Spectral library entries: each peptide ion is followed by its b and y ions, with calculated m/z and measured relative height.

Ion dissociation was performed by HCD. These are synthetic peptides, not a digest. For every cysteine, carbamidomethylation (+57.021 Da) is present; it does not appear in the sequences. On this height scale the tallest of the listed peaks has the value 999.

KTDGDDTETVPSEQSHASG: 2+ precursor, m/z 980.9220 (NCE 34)
	230.150(50) b2
	345.177(130) b3
	371.167(220) y4
	458.199(120) y5
	517.225(160) b5
	586.258(80) y6
	632.252(180) b6
	715.301(50) y7
	733.300(70) b7
	802.333(70) y8
	862.342(120) b8
	864.371(150) b16++
	899.385(999) y9
	899.890(150) b17++
	943.406(80) b18++
	963.390(170) b9
	998.454(90) y10
	1062.459(509) b10
	1099.501(80) y11
	1329.592(30) y13

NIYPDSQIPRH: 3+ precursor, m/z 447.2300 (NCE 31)
	156.077(330) y1
	205.119(40) y3++
	228.134(260) b2
	312.178(40) y2
	369.206(40) y6++
	391.198(90) b3
	409.231(929) y3
	426.720(50) y7++
	475.246(999) y8++
	488.250(50) b4
	522.315(190) y4
	556.778(320) y9++
	650.373(100) y5
	737.405(290) y6
	852.432(330) y7
	949.485(90) y8

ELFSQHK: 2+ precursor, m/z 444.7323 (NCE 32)
	147.113(180) y1
	243.134(190) b2
	250.135(70) y4++
	284.172(579) y2
	323.669(410) y5++
	380.211(70) y6++
	412.230(110) y3
	499.262(999) y4
	646.331(959) y5
	742.352(30) b6
	759.415(50) y6